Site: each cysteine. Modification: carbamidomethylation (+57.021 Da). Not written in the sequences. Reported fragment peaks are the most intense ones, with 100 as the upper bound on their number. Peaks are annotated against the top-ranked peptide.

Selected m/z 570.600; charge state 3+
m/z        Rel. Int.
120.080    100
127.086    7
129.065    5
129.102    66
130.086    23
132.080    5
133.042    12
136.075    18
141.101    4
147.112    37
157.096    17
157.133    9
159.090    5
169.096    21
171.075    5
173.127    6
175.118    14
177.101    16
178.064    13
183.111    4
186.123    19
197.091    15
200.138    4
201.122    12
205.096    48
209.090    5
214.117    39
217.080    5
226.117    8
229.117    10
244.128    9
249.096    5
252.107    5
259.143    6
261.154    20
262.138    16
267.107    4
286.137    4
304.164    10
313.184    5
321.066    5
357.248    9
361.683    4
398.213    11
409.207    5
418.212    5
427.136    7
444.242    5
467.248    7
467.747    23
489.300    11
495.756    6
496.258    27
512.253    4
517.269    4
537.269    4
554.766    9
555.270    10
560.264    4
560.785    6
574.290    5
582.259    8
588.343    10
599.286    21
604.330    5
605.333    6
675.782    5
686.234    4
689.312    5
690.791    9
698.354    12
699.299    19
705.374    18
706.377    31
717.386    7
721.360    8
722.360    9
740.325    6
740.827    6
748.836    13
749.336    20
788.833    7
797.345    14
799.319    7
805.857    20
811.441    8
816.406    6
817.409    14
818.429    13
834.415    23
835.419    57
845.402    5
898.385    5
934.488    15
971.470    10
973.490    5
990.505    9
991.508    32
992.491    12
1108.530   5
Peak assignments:
ion	m/z
y1	147.11
y2	261.15
y3	398.21
y4	512.25
y5	599.29
y6	698.35
y7	811.44
y8	971.47
y9	1108.53
y9++	554.77
y11++	699.30
y12++	748.84
y13++	805.86
b2	214.12
b3	313.18
y1-H2O	129.10
y1-NH3	130.09
y2-NH3	244.13
y5-NH3	582.26
y11-NH3++	690.79
y12-NH3++	740.33
y13-NH3++	797.35
b2-NH3	197.09
a2	186.12
int. CEH	427.14
C(cam) immonium	133.04
y9++ 13C	555.27
y12-NH3++ 13C	740.83
y12++ 13C	749.34
Best match: VNVCEHCLVSNHNK
Match probability: 99%
Modifications: only the fixed ones | Molecular formula: C69H112N24O23S2 | Backbone bonds with an ion: 12 of 13 | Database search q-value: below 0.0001 | Protein's organism: Sparus aurata | Order taken from the database: C4-E5

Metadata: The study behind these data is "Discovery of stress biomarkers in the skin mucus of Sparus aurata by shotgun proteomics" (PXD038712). The sample analysed here came from Sparus aurata. Cleaved with trypsin. The measurements were made on Q Exactive.